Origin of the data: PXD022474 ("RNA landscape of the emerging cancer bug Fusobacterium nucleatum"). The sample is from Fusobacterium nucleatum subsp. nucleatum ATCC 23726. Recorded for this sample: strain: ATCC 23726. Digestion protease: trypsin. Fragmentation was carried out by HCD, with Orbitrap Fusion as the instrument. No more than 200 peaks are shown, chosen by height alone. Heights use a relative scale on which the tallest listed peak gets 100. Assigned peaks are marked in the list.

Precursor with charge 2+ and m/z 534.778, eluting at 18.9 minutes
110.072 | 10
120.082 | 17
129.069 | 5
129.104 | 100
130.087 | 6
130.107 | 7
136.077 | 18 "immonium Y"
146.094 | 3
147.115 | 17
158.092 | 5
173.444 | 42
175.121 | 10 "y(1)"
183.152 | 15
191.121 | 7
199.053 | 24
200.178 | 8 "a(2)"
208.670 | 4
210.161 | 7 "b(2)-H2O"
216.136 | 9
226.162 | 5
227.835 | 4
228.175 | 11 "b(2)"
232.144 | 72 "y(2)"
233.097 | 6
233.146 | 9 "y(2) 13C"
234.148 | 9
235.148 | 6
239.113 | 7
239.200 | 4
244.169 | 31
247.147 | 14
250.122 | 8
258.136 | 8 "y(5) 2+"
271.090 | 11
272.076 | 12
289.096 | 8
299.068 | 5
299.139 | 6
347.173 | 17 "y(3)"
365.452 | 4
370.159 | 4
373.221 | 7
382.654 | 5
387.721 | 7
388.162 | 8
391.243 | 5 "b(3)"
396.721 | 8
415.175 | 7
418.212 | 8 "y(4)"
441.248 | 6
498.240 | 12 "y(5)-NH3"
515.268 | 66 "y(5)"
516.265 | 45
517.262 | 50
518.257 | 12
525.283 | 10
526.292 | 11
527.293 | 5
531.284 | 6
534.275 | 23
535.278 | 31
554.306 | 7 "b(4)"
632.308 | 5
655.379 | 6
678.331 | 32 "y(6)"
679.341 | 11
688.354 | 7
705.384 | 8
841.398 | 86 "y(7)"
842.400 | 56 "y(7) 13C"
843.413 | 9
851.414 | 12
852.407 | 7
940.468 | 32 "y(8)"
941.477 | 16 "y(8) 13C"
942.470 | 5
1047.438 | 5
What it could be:
1) KVYYPAN(+0.98)GR	99%
Modified residues: deamidation on N7
Formula: C49H73N13O14
Share of listed intensity explained: 40%
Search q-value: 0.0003
Species: Fusobacterium nucleatum
Precursor neutral mass: 1067.541 Da
Order not shown by the fragments: none